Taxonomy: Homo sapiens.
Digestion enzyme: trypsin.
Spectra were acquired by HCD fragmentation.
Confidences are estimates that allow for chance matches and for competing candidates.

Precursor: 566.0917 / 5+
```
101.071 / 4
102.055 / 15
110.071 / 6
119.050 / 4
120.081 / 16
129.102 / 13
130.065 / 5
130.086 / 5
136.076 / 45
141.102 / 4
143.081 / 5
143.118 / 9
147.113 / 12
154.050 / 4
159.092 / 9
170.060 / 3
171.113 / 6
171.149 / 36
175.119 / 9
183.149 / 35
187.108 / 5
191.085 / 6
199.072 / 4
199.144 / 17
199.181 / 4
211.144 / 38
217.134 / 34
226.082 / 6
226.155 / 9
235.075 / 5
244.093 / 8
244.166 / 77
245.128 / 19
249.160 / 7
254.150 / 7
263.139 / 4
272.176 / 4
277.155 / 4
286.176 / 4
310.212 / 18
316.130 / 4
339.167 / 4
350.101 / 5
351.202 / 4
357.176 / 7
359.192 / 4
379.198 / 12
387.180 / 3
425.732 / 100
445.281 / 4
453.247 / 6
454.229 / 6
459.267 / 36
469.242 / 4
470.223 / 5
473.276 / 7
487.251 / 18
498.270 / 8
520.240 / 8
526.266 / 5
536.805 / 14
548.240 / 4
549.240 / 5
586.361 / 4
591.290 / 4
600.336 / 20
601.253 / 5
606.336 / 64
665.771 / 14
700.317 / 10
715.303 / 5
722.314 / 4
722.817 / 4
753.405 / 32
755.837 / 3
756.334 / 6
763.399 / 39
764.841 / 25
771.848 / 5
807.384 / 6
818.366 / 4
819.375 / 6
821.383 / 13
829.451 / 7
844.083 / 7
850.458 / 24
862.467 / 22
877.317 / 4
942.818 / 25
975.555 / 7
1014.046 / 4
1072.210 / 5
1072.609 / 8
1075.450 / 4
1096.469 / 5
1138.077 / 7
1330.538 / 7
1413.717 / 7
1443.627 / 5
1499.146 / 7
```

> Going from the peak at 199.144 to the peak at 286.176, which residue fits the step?
Measured gap 87.032 versus residue mass 87.032: a match to serine (S).

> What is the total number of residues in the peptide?
A total of 24 residues.

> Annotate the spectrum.
  147.113 y1 +K
  244.166 y2 +P
  359.192 y3 +D
  487.251 y4 +Q
  600.336 y5 +I
  763.399 y6 +Y
  862.467 y7 +V
  975.555 y8 +L
  1072.609 y9 +P
  536.805 y9^2+
  199.144 b2 +VV
  286.176 b3 +S
  548.240 b5 +M(ox)D
  1075.450 b9
  700.317 b12^2+ +PLN
  764.841 b13^2+ +E
  821.383 b14^2+ +L
  129.102 y1-18
  130.086 y1-17
  226.155 y2-18
  469.242 y4-18
  470.223 y4-17
  755.837 b13-18^2+
  756.334 b13-17^2+
  171.149 a2
  520.240 a5
  942.818 p^3+
  1413.717 p^2+
  310.212 PLV internal
  339.167 LNE-18 internal
  350.101 SM(ox)D internal
  357.176 LNE internal
  454.229 PLNE internal
  473.276 PLVY internal
  586.361 PLVYI internal
  101.071 Q immonium
  102.055 E immonium
  110.071 H immonium
  120.081 F immonium
  136.076 Y immonium

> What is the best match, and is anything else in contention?
VVSM(ox)DENFHPLNELIPLVYIQDPK
Certainty: firm

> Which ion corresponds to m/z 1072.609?
m/z 1072.609 corresponds to y9, i.e. the last 9 residues (PLVYIQDPK), charge 1+.

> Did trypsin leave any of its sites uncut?
No.

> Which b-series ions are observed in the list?
b2, b3, b5, b9, b12, b13 and b14.

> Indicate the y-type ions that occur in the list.
y1, y2, y3, y4, y5, y6, y7, y8 and y9.